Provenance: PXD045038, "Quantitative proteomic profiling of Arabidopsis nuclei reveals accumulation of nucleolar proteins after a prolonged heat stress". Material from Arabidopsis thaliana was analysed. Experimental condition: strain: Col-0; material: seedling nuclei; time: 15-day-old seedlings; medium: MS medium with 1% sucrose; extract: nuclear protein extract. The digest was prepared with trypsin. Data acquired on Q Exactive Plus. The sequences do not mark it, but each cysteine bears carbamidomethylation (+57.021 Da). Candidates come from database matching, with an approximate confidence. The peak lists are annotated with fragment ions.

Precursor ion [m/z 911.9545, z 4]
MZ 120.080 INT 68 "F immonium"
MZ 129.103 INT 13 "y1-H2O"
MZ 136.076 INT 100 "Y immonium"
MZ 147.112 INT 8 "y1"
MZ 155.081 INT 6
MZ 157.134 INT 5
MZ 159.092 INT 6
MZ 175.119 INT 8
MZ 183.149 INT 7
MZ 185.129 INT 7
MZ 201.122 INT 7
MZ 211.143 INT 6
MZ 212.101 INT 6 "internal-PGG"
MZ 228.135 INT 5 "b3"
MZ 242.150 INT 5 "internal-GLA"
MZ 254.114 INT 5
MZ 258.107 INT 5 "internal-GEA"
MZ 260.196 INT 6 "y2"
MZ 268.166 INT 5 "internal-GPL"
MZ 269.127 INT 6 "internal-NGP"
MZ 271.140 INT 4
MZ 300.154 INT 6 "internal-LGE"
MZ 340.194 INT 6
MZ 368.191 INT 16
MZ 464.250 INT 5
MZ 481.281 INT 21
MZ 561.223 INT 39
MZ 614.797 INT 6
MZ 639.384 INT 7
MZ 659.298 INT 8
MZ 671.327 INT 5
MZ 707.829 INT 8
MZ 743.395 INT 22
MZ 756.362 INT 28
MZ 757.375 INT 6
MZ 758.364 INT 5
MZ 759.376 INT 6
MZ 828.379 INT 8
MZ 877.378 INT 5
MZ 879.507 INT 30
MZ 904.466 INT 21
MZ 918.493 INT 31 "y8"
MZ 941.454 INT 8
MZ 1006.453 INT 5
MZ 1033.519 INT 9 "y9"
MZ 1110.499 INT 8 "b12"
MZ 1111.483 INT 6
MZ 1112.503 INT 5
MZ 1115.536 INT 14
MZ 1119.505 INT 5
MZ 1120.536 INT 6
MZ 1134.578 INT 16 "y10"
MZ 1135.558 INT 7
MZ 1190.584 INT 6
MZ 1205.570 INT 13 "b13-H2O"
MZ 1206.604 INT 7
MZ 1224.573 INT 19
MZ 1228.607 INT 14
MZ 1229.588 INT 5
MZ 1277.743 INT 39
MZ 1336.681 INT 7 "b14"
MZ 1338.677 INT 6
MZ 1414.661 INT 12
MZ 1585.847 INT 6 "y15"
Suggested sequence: VAGNGPLGEAEDLLYPGGSFDPLGLATDPE[Methyl]AFAELK, very low, 20% / VAGNGPLGEAEDLLYPGGSFDPLGLATDPEAFAE[Methyl]LK, very low, 20%
The doubt is over which residue is modified.
Observed mass: 3643.789 Da